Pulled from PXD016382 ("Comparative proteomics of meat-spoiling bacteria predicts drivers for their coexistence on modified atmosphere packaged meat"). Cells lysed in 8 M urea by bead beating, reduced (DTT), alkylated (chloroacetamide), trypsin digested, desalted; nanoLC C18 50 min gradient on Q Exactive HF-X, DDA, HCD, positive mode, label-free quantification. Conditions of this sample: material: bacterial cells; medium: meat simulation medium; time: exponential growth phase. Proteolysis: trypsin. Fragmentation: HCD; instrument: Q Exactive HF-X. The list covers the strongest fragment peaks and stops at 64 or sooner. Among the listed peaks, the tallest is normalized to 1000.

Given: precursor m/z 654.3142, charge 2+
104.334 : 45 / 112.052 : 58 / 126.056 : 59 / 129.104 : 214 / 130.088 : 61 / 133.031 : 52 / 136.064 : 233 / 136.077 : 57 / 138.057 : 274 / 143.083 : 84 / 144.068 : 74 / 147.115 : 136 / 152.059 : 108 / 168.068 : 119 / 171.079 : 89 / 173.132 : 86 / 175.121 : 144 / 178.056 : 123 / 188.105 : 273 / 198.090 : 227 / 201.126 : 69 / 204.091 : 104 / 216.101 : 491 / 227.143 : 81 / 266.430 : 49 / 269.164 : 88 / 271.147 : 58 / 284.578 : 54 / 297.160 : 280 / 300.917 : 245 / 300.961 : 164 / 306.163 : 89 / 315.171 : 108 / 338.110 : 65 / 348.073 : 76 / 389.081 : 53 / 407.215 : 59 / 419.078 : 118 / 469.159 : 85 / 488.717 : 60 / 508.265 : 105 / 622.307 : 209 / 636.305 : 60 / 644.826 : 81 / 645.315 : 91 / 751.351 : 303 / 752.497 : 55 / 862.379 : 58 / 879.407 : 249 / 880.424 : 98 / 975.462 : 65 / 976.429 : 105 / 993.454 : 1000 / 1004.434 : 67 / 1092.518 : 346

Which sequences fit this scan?
#1 NTVNQENTTMR (near certain, 99%)

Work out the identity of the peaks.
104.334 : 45 unassigned / 112.052 : 58 unassigned / 126.056 : 59 unassigned / 129.104 : 214 unassigned / 130.088 : 61 unassigned / 133.031 : 52 unassigned / 136.064 : 233 unassigned / 136.077 : 57 unassigned / 138.057 : 274 unassigned / 143.083 : 84 unassigned / 144.068 : 74 unassigned / 147.115 : 136 unassigned / 152.059 : 108 unassigned / 168.068 : 119 unassigned / 171.079 : 89 unassigned / 173.132 : 86 internal-TV-CO / 175.121 : 144 y1 / 178.056 : 123 unassigned / 188.105 : 273 a2 / 198.090 : 227 b2-H2O / 201.126 : 69 internal-TV / 204.091 : 104 unassigned / 216.101 : 491 b2 / 227.143 : 81 unassigned / 266.430 : 49 unassigned / 269.164 : 88 unassigned / 271.147 : 58 unassigned / 284.578 : 54 unassigned / 297.160 : 280 b3-H2O / 300.917 : 245 unassigned / 300.961 : 164 unassigned / 306.163 : 89 y2 / 315.171 : 108 b3 / 338.110 : 65 unassigned / 348.073 : 76 unassigned / 389.081 : 53 unassigned / 407.215 : 59 y3 / 419.078 : 118 unassigned / 469.159 : 85 unassigned / 488.717 : 60 y8-NH3++ / 508.265 : 105 y4 / 622.307 : 209 y5 / 636.305 : 60 unassigned / 644.826 : 81 unassigned / 645.315 : 91 unassigned / 751.351 : 303 y6 / 752.497 : 55 unassigned / 862.379 : 58 y7-NH3 / 879.407 : 249 y7 / 880.424 : 98 unassigned / 975.462 : 65 unassigned / 976.429 : 105 y8-NH3 / 993.454 : 1000 y8 / 1004.434 : 67 unassigned / 1092.518 : 346 y9

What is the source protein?
VOC family protein (MX635_10070, A0AAW8RCA3, Carnobacterium divergens), residues 33 to 43; it is shared, with other genes numbering 1.

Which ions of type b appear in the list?
b2 and b3.

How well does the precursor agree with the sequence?
The theoretical value, m/z 654.3041, yields a relative error of +15.5 ppm.